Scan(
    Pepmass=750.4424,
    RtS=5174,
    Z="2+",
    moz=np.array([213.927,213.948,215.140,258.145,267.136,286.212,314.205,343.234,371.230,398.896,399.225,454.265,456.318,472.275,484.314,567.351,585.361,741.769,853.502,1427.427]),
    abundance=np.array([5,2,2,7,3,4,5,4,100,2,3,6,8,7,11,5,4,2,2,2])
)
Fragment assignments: no assignments
Peptide matches: unidentified

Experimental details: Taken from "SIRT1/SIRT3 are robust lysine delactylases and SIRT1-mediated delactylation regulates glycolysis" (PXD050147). Sample source (organism): Homo sapiens. Conditions of this sample: strain: HepG2; material: cells; health: hepatoblastoma; genotype: SIRT1 knockout; extract: lysine lactylation peptide enrichment (pan anti-Kla). Proteolysis was carried out with trypsin. The fragmentation method was HCD, and the measurements were made on Q Exactive HF.